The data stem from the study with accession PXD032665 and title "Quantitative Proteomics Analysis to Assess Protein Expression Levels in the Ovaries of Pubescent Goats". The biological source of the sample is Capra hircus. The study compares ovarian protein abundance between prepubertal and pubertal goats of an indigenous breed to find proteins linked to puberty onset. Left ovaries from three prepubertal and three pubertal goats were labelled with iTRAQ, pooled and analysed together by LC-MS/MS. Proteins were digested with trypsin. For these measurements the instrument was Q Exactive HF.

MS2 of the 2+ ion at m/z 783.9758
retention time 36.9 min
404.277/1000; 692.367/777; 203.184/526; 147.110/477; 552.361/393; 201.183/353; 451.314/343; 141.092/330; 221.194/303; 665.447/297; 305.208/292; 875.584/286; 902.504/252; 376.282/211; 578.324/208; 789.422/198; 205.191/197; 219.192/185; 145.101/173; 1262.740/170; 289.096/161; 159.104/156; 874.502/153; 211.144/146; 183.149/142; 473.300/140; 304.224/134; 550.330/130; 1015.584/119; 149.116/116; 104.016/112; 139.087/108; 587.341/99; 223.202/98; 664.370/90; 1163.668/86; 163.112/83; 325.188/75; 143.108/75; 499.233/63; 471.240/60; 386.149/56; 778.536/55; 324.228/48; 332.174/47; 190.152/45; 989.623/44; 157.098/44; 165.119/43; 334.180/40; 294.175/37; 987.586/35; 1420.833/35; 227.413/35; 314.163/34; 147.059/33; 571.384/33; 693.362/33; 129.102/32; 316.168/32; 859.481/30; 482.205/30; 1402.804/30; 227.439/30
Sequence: [iTRAQ8plex]-VC[Propionamide]NPIITK[iTRAQ8plex]
Assignment confidence: 0.90
Close rivals: -
Monoisotopic mass: 1565.9425 Da
Backbone bonds with an ion: 7 of 7
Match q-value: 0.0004
Measured neutral mass: 1565.937 Da
Identified fragments:
y1+: 451.31
y2+: 552.36
y3+: 665.45
y4+: 778.54
y5+: 875.58
y6+: 989.62
y7+: 1163.67
b1+: 404.28
b2+: 578.32
b3+: 692.37
b4+: 789.42
b5+: 902.50
b6+: 1015.58
a1+: 376.28
a2+: 550.33
a3+: 664.37
a5+: 874.50
a6+: 987.59
PI-CO internal: 183.15
PI internal: 211.14
C[Propionamide]N internal: 289.10
PII internal: 324.23
NPI internal: 325.19
C[Propionamide]NP internal: 386.15
C[Propionamide]NPI internal: 499.23